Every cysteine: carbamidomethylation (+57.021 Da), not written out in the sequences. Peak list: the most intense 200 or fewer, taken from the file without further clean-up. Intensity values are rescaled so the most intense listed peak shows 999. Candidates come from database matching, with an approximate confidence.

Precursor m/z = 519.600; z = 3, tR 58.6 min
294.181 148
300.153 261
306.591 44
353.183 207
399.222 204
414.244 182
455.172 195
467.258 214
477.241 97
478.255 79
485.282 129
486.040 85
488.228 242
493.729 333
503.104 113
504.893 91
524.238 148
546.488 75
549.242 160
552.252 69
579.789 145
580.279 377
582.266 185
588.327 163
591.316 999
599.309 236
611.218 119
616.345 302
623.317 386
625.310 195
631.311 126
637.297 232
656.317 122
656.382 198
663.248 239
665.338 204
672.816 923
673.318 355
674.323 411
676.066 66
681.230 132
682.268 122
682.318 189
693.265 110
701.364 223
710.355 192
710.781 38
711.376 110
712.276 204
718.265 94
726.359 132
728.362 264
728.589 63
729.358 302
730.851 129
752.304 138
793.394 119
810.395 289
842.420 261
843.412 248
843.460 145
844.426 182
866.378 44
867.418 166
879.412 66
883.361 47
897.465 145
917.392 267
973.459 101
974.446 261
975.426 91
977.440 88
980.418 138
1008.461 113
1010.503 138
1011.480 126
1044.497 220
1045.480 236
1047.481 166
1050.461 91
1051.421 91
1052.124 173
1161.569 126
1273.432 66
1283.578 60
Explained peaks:
294.18 y_2
591.32 y_5
728.36 y_6
843.41 y_7
974.45 y_8
1045.48 y_9
579.79 y_10(2+)
637.30 y_11(2+)
672.82 y_12(2+)
729.36 y_13(2+)
399.22 b_4
477.24 y_4-NH3
710.36 y_6-H2O
300.15 LAD internal
455.17 AMN[+0.9840]H internal
673.32 y_12(2+) isotope
Leading candidate: VLADLAMN[+0.9840]HPEAFK
Certainty: probable
Formula: C70H109N17O21S | Intensity explained: 32% | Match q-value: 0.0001 | Source protein: Large ribosomal subunit protein bL20 (rplT, A5FP04) | Precursor neutral mass: 1555.778 Da | Stretches of unproven order: P10-A12, F13-K14

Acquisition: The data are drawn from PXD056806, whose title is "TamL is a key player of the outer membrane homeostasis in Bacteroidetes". Derived from Flavobacterium johnsoniae. Sample conditions: medium: CYE medium. Proteolytic enzyme: trypsin. The experiment used timsTOF Pro as its mass spectrometer.